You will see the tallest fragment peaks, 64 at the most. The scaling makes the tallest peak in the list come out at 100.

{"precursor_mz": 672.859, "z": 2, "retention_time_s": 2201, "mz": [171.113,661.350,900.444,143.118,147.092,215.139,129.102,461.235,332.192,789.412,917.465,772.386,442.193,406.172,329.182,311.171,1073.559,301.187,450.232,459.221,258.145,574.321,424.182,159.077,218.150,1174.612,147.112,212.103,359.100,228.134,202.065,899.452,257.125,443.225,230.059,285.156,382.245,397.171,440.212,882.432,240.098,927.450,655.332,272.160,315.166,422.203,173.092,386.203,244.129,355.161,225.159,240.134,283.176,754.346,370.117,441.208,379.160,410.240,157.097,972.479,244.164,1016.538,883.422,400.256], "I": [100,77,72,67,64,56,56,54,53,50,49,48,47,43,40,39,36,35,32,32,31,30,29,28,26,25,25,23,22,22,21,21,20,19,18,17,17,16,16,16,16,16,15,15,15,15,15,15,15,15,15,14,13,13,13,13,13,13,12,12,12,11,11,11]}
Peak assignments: y1 at 147.112, y2 at 218.150, y3 at 332.192, y4 at 461.235, y5 at 574.321, y6 at 661.350, y7 at 789.412, y8 at 917.465, y9 at 1016.538, y10 at 1073.559, y11 at 1174.612, b2 at 171.113, b3 at 272.160, b4 at 329.182, y1-H2O at 129.102, y3-NH3 at 315.166, y4-H2O at 443.225, y7-NH3 at 772.386, y7-H2O 2+ at 386.203, y8-H2O at 899.452, y8-NH3 at 900.444, y8-H2O 2+ at 450.232, b4-H2O at 311.171, b5-H2O at 410.240, a2 at 143.118, a3 at 244.164, a4 at 301.187, int. GV at 157.097, int. TG at 159.077, int. AT at 173.092, int. VQ at 228.134, int. TGV-H2O at 240.134, int. QQ at 257.125, int. TGV at 258.145, int. GVQ at 285.156
Putative peptide: VATGVQQSIENAK
Assignment confidence: 0.99
Alternative assignments: none found
PTMs: none
Formula: C56H97N17O21
Calculated monoisotopic mass: 1343.7045 Da
Cleavages seen: 11 of 12
Observed mass: 1343.703 Da
Order not shown by the fragments: V1-A2

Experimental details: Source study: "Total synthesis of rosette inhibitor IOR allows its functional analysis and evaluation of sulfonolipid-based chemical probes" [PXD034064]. enzyme=trypsin.